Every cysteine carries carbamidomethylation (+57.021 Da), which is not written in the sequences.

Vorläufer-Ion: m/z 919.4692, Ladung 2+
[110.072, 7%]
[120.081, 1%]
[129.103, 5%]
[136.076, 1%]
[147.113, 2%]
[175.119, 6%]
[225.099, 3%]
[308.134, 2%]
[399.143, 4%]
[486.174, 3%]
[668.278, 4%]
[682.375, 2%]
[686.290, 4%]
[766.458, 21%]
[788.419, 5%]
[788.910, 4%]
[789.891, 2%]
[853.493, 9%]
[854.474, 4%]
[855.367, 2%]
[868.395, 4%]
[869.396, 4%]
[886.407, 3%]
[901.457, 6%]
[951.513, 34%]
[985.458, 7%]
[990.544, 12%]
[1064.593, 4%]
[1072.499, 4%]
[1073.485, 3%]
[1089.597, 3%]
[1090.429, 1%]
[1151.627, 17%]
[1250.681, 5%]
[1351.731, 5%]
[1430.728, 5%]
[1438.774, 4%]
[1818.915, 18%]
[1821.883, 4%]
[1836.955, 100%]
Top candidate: ASVSSTSEVHSPPNIGLR (90%)
Chemical formula: C77H128N24O28
Calculated mass: 1836.9330 Da
Bonds covered: 5 of 17
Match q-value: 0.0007
Protein's organism: Gallus gallus
Neutral mass: 1836.924 Da
Order taken from the database: A1-E8, P12-L17
Peak labels: y1 at 175.119, y7 at 766.458, y8 at 853.493, y9 at 990.544, y10 at 1089.597, b10 at 985.458, b11 at 1072.499, immonium H at 110.072

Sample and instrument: Species of origin: Gallus gallus. Recorded for this sample: material: mitotic chromosome scaffold; silac mix: SMC2 on versus SMC2 off. Protein cleavage by trypsin. Note that the instrument was LTQ Orbitrap Velos.